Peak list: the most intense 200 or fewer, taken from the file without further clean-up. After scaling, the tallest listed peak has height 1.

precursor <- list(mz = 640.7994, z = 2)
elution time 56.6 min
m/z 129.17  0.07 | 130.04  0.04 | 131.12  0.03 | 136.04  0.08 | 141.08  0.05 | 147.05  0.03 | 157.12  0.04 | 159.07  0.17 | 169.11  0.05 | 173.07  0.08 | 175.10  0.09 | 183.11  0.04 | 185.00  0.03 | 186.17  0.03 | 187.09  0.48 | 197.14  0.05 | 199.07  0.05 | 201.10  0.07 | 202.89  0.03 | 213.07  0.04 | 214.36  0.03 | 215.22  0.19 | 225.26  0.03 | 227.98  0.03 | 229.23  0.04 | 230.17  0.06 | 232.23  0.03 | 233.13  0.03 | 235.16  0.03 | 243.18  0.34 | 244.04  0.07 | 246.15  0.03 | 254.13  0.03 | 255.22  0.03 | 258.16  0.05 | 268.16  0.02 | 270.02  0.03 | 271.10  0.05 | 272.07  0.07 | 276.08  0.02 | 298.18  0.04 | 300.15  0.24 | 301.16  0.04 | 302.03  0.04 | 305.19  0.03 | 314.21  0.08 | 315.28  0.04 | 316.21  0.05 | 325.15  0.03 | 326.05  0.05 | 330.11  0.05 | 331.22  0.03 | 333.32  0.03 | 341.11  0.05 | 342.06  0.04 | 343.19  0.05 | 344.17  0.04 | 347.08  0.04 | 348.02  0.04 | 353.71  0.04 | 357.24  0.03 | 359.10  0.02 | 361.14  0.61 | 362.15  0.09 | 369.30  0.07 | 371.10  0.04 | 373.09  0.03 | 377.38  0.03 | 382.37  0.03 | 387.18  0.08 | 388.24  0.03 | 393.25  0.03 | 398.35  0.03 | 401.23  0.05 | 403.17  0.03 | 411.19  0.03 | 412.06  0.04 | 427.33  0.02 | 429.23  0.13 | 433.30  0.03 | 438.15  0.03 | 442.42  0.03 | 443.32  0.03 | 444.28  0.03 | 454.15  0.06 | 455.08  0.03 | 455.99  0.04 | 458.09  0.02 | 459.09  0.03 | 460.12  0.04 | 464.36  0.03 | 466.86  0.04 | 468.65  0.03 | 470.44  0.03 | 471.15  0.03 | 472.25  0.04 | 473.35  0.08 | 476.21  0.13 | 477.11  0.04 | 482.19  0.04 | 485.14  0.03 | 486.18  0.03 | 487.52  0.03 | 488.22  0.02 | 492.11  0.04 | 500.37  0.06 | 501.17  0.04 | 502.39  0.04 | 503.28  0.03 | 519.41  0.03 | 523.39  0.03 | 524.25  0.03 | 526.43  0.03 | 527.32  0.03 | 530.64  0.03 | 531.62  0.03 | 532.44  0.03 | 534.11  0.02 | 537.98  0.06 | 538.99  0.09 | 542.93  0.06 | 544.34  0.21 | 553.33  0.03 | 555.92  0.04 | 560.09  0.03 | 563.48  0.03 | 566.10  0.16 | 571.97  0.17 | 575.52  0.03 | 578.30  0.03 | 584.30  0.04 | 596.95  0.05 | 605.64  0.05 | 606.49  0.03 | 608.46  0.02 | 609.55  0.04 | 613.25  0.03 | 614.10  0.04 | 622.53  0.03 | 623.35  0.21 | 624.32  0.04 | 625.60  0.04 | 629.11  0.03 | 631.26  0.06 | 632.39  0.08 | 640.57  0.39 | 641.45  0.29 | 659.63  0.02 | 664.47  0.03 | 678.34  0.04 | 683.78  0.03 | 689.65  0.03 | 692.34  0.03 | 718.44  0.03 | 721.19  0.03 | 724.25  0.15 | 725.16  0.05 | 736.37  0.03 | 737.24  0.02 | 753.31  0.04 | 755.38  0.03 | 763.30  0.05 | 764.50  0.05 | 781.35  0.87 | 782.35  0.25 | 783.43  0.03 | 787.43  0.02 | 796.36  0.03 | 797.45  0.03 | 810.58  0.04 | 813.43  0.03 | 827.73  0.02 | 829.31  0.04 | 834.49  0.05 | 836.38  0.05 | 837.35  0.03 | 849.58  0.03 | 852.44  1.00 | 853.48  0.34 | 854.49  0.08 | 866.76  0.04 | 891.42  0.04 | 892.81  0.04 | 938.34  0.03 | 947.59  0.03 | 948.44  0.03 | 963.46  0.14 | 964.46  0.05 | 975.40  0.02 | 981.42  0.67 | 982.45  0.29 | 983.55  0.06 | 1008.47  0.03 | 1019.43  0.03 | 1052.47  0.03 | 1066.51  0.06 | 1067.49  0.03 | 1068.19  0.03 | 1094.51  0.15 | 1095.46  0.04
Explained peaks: y1 (175.10), b2 (187.09), b3 (300.15), y2 (361.14), y2 13C (362.15), a4 (401.23), b4-H2O (411.19), b4 (429.23), y3 (476.21), y3 13C (477.11), y9-H2O(2+) (538.99), y4 (623.35), y4 13C (624.32), y5 (724.25), y5 13C (725.16), y6 (781.35), y6 13C (782.35), y7 (852.44), y7 13C (853.48), y8-H2O (963.46), y8 (981.42), y8 13C (982.45), y9 (1094.51), y9 13C (1095.46)
What it could be:
- GEIEAGTFDWR	99%
PTMs: none
Monoisotopic mass: 1279.5833 Da
Explained intensity: 42%
Cleavages seen: 9 of 10
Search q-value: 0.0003
Observed mass: 1279.584 Da
Stretches of unproven order: G1-E2

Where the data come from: Protease used: trypsin. The mass spectrometer used was Orbitrap Fusion, with HCD as the fragmentation method. Fragment m/z values are accurate only to about 0.5.